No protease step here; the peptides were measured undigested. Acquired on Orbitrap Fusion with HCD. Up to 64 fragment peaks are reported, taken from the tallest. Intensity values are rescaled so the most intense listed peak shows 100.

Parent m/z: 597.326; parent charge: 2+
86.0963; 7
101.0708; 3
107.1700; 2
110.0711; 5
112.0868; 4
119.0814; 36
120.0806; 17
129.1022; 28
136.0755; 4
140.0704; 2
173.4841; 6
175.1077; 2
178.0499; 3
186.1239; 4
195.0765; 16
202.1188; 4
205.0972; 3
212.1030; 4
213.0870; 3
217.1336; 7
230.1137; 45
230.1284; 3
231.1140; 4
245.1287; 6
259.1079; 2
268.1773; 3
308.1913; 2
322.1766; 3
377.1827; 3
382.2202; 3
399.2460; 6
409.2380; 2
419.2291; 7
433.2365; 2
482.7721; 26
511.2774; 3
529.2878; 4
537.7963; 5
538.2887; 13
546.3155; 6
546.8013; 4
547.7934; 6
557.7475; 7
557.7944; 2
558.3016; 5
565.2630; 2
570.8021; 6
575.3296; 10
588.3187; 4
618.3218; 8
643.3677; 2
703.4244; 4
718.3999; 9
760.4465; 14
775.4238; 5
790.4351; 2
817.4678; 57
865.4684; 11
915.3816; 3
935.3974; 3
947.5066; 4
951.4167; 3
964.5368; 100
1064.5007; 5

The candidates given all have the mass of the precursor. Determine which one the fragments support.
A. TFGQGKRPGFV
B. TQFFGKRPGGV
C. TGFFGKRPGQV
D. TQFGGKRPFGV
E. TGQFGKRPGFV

The answer is TQFGGKRPFGV, option D.

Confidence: confident
Explained peaks: 101.0708 [Q immonium] | 112.0868 [R-17 immonium] | 120.0806 [F immonium] | 175.1077 [y2] | 186.1239 [internal GK] | 202.1188 [a2] | 205.0972 [internal FG] | 212.1030 [b2-18] | 213.0870 [b2-17] | 217.1336 [internal PF-28] | 230.1137 [b2] | 245.1287 [internal PF] | 322.1766 [y3] | 377.1827 [b3] | 399.2460 [internal GGKR] | 409.2380 [y8^2+] | 419.2291 [y4] | 482.7721 [y9^2+] | 538.2887 [y10-17^2+] | 546.8013 [y10^2+] | 558.3016 [y5-17] | 575.3296 [y5] | 588.3187 [parent-18^2+] | 703.4244 [y6] | 760.4465 [y7] | 775.4238 [b7] | 817.4678 [y8] | 947.5066 [y9-17] | 964.5368 [y9]